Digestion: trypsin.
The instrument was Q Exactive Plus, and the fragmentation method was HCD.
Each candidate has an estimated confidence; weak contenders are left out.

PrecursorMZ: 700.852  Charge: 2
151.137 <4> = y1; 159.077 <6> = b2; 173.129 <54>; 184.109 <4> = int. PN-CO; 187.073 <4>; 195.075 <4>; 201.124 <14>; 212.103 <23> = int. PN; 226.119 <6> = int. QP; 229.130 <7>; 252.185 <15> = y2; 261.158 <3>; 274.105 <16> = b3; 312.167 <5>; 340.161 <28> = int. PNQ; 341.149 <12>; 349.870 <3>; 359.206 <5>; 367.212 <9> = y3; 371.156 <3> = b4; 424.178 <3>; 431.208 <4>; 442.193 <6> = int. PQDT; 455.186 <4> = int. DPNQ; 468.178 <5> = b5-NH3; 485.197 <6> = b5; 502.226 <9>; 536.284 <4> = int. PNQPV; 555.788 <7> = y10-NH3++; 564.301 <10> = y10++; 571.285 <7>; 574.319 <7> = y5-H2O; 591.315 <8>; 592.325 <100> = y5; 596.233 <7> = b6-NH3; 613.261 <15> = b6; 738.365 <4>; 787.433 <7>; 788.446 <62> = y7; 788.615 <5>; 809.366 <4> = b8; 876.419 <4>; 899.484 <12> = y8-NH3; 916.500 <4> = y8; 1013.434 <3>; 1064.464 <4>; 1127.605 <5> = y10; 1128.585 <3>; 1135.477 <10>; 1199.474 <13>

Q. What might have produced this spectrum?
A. TGDPNQPVPQDTK(+4)
Probability: 0.99

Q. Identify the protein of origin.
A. Neuroligin-1 (NLGN1, Q8N2Q7), residues 589 to 601 (other genes whose proteins hold it: 3).

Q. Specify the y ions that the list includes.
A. y1, y2, y3, y5, y7, y8 and y10.